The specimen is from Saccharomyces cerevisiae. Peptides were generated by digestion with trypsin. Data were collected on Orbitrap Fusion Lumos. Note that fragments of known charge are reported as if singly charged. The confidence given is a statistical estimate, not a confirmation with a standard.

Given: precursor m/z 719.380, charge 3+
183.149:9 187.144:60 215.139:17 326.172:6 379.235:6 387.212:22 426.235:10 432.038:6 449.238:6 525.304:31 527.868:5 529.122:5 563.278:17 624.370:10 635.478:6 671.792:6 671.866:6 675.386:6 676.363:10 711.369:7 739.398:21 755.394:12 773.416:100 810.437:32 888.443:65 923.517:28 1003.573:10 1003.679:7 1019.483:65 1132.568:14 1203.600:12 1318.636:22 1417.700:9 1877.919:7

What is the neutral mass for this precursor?
(m/z − 1.00728) × 3 = 2155.118 Da.

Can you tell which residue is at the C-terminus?
That is lysine (K).

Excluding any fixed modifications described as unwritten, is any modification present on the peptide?
Modifications to report: none.

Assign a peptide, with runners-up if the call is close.
TIPITNVVDAIMDPLNSSQK
Posterior probability: 99%

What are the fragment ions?
- a2, 187.144
- b2, 215.139
- int DPL, 326.172
- y7²⁺, 387.212
- int PITN, 426.235
- y4, 449.238
- int PITNV, 525.304
- y5, 563.278
- int PITNVV, 624.370
- y6, 676.363
- y7, 773.416
- y8, 888.443
- y9, 1019.483
- y10, 1132.568
- y11, 1203.600
- y12, 1318.636
- y13, 1417.700

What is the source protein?
Protein SLY1 (SLY1, P22213), residues 555 to 574.

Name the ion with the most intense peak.
For m/z 773.416, the assignment is y7: the last 7 residues (PLNSSQK), charge 1+.

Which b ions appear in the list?
b2.